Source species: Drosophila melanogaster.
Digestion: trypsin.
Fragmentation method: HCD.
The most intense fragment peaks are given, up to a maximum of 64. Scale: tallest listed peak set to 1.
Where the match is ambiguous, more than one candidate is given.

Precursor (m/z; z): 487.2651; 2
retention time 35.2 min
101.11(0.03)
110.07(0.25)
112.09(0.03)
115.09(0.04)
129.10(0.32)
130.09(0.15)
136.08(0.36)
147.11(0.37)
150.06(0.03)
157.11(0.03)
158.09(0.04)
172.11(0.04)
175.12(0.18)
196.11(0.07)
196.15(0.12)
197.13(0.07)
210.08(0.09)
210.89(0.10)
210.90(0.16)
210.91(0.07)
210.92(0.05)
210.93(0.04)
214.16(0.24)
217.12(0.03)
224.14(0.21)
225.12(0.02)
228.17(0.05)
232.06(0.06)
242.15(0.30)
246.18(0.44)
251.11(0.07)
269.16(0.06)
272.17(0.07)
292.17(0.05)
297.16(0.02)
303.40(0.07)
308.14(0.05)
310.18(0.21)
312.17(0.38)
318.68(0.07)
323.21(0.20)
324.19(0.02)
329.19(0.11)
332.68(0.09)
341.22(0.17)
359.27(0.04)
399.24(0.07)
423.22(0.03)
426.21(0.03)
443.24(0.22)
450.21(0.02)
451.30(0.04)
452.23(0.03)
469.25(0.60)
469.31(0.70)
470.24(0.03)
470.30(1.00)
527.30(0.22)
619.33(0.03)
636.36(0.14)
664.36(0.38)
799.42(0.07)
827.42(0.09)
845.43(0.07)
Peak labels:
y(1)+ +K	147.11
y(2)+ +Y	310.18
b(3)+ +RLE	399.24
b(4)+ +Q	527.30
b(5)+ +H	664.36
b(5)++	332.68
b(6)+ +Y	827.42
y(1)-H2O+	129.10
y(1)-NH3+	130.09
y(2)-H2O+	292.17
a(5)+	636.36
a(6)+	799.42
immonium K	101.11
immonium H	110.07
immonium R-NH3	112.09
immonium Y	136.08
Top hit: RLEQHYK
Confidence in the match: 0.95
Lower-ranked matches: none
Modifications: none; Calculated mass: 972.5141 Da; Mass error: +1.6 ppm; From protein: Glycine cleavage system P protein (Gldc, Q9VH09); Residues the ladder does not order: R1-E3